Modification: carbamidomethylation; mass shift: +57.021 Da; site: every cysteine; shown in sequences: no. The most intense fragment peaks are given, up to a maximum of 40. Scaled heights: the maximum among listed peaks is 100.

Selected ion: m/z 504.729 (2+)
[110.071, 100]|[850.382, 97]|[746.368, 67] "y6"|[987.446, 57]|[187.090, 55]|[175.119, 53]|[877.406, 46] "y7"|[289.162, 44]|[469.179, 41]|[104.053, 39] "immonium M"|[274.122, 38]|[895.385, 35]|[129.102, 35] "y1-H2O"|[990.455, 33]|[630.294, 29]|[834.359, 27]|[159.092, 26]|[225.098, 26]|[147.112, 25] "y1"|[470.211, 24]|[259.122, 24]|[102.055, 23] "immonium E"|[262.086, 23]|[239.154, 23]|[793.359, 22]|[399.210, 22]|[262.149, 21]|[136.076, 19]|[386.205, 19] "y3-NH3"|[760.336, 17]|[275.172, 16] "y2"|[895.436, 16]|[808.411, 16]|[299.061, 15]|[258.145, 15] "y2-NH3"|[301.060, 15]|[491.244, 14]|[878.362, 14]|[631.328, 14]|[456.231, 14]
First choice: MMDEVQQK
Posterior probability: 98%
Close rivals: none
Modifications: none
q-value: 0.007
Residues whose order the peaks leave open: D3-Q6
Further peaks fit a co-eluting peptide: HSSWSEGEEHGYSSGHSR, 4+, precursor 504.71. Ions: 175.12 y1, 225.10 b2, 262.15 y2, 399.21 y3, 456.23 y4, 630.29 y6, 793.36 y7, 850.38 y8, 987.45 y9

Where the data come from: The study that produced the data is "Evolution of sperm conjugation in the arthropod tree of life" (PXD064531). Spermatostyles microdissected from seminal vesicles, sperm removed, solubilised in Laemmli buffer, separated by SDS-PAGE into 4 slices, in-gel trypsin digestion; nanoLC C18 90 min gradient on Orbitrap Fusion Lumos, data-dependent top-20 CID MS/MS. Experimental condition: organism: Cuerna striata; material: spermatostyles (pooled from several males); extract: SDS-PAGE gel slice, in-gel tryptic digest; fraction: gel slice 4. Digestion enzyme: trypsin. The experiment used Orbitrap Fusion Lumos as its mass spectrometer.